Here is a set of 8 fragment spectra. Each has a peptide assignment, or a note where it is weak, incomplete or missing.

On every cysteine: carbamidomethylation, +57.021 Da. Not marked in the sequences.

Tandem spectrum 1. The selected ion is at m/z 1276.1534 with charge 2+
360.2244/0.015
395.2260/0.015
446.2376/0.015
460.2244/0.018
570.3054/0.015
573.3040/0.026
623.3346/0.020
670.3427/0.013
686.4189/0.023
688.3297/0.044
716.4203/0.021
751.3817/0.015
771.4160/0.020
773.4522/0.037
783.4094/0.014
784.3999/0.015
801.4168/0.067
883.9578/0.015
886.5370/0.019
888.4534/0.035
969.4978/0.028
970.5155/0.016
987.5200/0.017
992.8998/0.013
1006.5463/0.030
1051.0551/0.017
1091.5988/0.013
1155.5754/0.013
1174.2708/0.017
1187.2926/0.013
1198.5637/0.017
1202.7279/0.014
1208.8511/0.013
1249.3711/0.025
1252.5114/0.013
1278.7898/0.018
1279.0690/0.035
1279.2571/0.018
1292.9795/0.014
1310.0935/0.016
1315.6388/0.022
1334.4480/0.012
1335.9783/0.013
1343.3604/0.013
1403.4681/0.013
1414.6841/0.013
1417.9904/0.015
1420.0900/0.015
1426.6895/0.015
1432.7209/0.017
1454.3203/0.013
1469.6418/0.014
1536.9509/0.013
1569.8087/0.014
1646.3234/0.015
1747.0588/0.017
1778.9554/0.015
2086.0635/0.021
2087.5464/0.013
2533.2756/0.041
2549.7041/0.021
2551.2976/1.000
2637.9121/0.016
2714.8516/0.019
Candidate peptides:
- M(ox)AQLLDLSVDESEAFLSNLVVNK, probability 90%
Matched intensity: 62% | Bonds covered: 10 of 22 | Protein: 26S proteasome non-ATPase regulatory subunit 12 (Psmd12, Q9D8W5)
Peak assignments: y3 at 360.2244; b4 at 460.2244; b5 at 573.3040; y6 at 686.4189; b6 at 688.3297; y7 at 773.4522; b7-H2O at 783.4094; b7-NH3 at 784.3999; b7 at 801.4168; y8 at 886.5370; b8 at 888.4534; b9-H2O at 969.4978; b9 at 987.5200; y13-NH3 at 1432.7209; precursor at 2551.2976

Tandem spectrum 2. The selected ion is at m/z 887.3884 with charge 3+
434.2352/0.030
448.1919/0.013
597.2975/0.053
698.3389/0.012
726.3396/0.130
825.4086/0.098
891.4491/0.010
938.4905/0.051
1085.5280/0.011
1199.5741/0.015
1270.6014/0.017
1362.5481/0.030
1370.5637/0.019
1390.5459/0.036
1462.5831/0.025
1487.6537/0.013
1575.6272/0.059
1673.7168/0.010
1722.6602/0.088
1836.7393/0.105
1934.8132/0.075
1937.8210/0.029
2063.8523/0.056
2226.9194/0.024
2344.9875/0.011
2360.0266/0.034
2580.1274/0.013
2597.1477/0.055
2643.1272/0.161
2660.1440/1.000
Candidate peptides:
- YHFLHSSDGEGCANM(ox)LVEYSTAR, probability 99%
Matched intensity: 81% | Bonds covered: 12 of 22 | Protein: Golgi to ER traffic protein 4 homolog (Get4, Q9D1H7)
Peak assignments: y4 at 434.2352; y5 at 597.2975; b5 at 698.3389; y6 at 726.3396; y7 at 825.4086; y8 at 938.4905; y9 at 1085.5280; y10 at 1199.5741; y11 at 1270.6014; a12 at 1362.5481; b12 at 1390.5459; y13 at 1487.6537; b14 at 1575.6272; y15 at 1673.7168; b15 at 1722.6602; b17 at 1934.8132; b18 at 2063.8523; b19 at 2226.9194; y21 at 2360.0266; precursor at 2660.1440

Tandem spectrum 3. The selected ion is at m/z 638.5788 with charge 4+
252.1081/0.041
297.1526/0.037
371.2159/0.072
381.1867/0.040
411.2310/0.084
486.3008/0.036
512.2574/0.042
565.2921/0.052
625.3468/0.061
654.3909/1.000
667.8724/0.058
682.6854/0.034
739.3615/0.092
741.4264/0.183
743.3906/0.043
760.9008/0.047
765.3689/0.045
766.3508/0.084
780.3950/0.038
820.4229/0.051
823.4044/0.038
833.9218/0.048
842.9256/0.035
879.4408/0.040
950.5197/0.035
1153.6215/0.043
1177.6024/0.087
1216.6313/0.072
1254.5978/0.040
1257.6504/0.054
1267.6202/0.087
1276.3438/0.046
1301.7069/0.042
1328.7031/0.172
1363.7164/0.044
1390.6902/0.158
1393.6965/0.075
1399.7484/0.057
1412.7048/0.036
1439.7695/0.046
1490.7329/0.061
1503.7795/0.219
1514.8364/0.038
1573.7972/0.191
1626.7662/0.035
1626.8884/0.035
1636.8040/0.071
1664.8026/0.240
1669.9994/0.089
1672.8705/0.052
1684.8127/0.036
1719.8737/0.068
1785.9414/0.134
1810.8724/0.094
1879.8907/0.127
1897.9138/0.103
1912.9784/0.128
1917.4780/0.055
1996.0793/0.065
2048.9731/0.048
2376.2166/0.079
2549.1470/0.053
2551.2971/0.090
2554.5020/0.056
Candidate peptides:
- SSPHM(ox)PLLIFHNICFSPANKPK, probability 90%
Matched intensity: 53% | Bonds covered: 10 of 21 | Protein: Rotatin (Rttn, Q8R4Y8)
Peak assignments: internal HN at 252.1081; y7²⁺ at 371.2159; internal PANK at 411.2310; y4 at 486.3008; internal IFHN at 512.2574; y6 at 654.3909; y7 at 741.4264; b13-H2O²⁺ at 743.3906; b7 at 766.3508; y13²⁺ at 780.3950; b14-H2O²⁺ at 823.4044; b8 at 879.4408; y11-H2O at 1257.6504; b12 at 1390.6902; y12 at 1412.7048; b13-CH4SO at 1439.7695; b13 at 1503.7795; y14 at 1672.8705; y15 at 1785.9414; b15 at 1810.8724; b16-H2O at 1879.8907; b16 at 1897.9138; y17 at 1996.0793; b18-NH3 at 2048.9731; precursor at 2551.2971

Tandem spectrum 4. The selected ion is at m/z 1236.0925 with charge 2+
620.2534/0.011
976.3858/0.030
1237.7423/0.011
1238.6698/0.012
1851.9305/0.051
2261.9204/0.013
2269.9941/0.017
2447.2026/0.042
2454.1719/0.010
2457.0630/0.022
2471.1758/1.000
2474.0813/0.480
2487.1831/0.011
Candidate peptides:
- VFEEDPGSDPQQPTFSLTAHLR, probability 60%
Peak assignments: b5 at 620.2534; b9 at 976.3858; y17 at 1851.9305; precursor at 2471.1758

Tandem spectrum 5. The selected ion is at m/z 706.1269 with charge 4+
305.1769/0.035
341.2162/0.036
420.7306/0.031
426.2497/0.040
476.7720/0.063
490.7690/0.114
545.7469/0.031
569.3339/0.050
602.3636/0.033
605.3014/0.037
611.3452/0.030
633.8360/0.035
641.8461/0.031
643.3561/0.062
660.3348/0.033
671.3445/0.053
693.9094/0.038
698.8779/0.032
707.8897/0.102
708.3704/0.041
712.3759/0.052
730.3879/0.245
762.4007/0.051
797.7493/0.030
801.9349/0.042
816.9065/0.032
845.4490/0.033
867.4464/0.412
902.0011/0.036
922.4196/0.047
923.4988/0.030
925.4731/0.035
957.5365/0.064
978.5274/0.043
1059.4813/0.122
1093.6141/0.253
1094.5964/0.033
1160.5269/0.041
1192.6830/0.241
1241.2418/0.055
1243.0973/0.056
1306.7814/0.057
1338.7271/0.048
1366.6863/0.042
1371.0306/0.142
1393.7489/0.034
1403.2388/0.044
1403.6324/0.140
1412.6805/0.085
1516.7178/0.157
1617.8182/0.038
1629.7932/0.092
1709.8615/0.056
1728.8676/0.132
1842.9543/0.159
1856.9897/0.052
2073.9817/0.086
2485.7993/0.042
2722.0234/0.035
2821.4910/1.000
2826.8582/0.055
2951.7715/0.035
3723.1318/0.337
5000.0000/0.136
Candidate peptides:
- EFRPLSHLLVLLGWTHCQSLESAK, probability 98%
Matched intensity: 54% | Bonds covered: 13 of 23 | Protein: Zinc finger FYVE domain-containing protein 26 (Zfyve26, Q5DU37)
Peak assignments: y3 at 305.1769; b8²⁺ at 490.7690; b5 at 643.3561; b6-H2O at 712.3759; b6 at 730.3879; y7 at 762.4007; b7 at 867.4464; y8 at 922.4196; y9 at 1059.4813; b9 at 1093.6141; y10 at 1160.5269; b10 at 1192.6830; y12 at 1403.6324; y13 at 1516.7178; y14 at 1629.7932; y15 at 1728.8676; precursor at 2821.4910

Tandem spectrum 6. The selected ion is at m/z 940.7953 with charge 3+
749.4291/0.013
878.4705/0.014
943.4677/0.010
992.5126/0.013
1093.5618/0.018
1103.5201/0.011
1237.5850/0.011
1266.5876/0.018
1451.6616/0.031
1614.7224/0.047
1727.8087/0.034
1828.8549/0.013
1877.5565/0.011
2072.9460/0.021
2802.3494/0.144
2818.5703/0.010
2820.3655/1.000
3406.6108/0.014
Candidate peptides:
- EQFAWRHFYWYLTNEGIQYLR, probability 90%
Matched intensity: 83% | Bonds covered: 6 of 20
Peak assignments: y6 at 749.4291; y7 at 878.4705; y8 at 992.5126; y9 at 1093.5618; b10 at 1451.6616; b11 at 1614.7224; b12 at 1727.8087; b13 at 1828.8549; precursor at 2820.3655

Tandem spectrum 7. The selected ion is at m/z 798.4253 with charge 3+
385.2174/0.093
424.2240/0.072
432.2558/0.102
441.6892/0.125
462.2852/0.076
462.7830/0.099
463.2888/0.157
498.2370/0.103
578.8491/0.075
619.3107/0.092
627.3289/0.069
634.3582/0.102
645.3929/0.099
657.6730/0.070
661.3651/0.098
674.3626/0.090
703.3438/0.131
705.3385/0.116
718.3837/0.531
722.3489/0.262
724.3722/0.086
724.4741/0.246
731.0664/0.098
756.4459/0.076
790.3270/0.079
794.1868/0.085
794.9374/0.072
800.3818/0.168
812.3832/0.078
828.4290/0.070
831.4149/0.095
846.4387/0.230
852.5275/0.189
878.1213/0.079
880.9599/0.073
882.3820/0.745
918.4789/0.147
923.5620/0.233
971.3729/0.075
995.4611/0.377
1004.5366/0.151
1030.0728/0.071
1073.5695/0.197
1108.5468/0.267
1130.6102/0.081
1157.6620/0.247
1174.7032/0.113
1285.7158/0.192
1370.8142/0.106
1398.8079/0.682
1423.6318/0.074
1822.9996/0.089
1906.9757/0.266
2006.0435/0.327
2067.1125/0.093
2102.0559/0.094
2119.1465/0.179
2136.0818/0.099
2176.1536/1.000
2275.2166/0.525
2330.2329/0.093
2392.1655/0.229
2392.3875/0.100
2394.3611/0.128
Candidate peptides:
- LRIDLLQAFSQLICTCNSLK, probability 90%
Matched intensity: 37% | Bonds covered: 8 of 19 | Protein: Integrator complex subunit 7 (Ints7, Q7TQK1)
Peak assignments: internal RID at 385.2174; y7²⁺ at 441.6892; b8²⁺ at 462.2852; y8²⁺ at 498.2370; b11-H2O²⁺ at 634.3582; y6 at 722.3489; b6 at 724.4741; b13²⁺ at 756.4459; b7 at 852.5275; y7 at 882.3820; b8 at 923.5620; y8 at 995.4611; y9 at 1108.5468; b10 at 1157.6620; b11 at 1285.7158; a12 at 1370.8142; b12 at 1398.8079

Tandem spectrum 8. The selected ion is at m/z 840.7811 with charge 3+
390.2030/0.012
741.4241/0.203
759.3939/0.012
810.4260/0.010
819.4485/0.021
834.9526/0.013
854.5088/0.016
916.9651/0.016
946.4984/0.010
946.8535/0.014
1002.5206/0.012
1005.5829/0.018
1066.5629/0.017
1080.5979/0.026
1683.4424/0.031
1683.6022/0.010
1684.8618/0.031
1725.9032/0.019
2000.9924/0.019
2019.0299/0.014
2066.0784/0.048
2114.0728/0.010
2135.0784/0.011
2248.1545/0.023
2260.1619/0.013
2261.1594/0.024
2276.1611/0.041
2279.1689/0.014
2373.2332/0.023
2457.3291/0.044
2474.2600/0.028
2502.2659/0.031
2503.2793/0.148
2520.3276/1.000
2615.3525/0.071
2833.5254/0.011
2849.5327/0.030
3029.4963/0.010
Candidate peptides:
- FLEIGKFDLSNNHPLGM(ox)AIFLK, probability 90%
Matched intensity: 56% | Bonds covered: 9 of 21 | Protein: Fatty acid synthase (Fasn, P19096)
Peak assignments: b3 at 390.2030; precursor-CH4SO³⁺ at 819.4485; y16²⁺ at 916.9651; y9 at 1005.5829; b15 at 1725.9032; b18 at 2000.9924; b19 at 2114.0728; y20 at 2260.1619; b20 at 2261.1594; y21 at 2373.2332; precursor at 2520.3276

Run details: Material from Mus musculus was analysed. Proteolytic enzyme: trypsin. Run on timsTOF Pro. Note that fragments of known charge are reported as if singly charged.